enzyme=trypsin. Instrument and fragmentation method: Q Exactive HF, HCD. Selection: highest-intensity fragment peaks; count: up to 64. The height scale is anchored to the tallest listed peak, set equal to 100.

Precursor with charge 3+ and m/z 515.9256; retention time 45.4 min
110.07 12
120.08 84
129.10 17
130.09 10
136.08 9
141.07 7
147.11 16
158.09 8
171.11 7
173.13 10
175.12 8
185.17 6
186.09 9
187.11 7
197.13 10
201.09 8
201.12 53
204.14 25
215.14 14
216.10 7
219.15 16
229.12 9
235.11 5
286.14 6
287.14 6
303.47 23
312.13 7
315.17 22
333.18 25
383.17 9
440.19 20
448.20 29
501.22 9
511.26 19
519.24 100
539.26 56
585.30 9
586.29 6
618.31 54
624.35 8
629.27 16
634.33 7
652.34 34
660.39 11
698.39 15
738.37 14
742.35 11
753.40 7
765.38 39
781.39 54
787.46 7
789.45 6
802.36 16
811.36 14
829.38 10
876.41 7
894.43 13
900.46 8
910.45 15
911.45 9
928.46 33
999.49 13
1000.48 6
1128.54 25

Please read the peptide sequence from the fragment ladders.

With m/z 515.9256 and charge 3+, the precursor has a neutral mass of 1544.755 Da.

Stepping through the y ions from the C-terminus, beginning from water plus a proton (19.018):
y1 147.11: +128.09 = K
y2 204.14: +57.03 = G
y3 333.18: +129.04 = E
y4 448.20: +115.02 = D
y5 519.24: +71.04 = A
y6 618.31: +99.07 = V
y7 765.38: +147.07 = F
y8 894.43: +129.05 = E
The gap from the last y ion to the whole peptide (MH+) is 651.33, which corresponds to a gap that this step does not resolve

b ladder, starting at 1.007 for a proton, read from the N-terminus:
b? 312.13: +311.12 = a gap that this step does not resolve
b? 383.17: +71.04 = A
b? 440.19: +57.02 = G
b? 539.26: +99.07 = V
b? 652.34: +113.08 = L/I
b? 781.39: +129.05 = E
b? 928.46: +147.07 = F

Partial sequence: (311.12 Da)AGVLEFVADEGK. L stands for leucine or isoleucine, which have the same mass.

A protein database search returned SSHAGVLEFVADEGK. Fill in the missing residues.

311.12 = SSH (calculated 311.123)
Its calculated mass is 1544.747 Da, and the precursor gives 1544.755.

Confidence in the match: 99%
Ions assigned: [(519.24, "y5"), (120.08, "imm(F)"), (539.26, "b6"), (618.31, "y6"), (781.39, "b8"), (765.38, "y7"), (652.34, "b7"), (928.46, "b9"), (448.20, "y4"), (333.18, "y3"), (204.14, "y2"), (315.17, "y3-18"), (440.19, "b5"), (511.26, "a6"), (129.10, "y1-18"), (147.11, "y1"), (910.45, "b9-18"), (894.43, "y8"), (110.07, "imm(H)"), (130.09, "y1-17"), (383.17, "b4"), (900.46, "a9"), (624.35, "a7"), (171.11, "internal VA"), (634.33, "b7-18"), (876.41, "y8-18"), (187.11, "y2-17"), (312.13, "b3"), (286.14, "internal VAD")]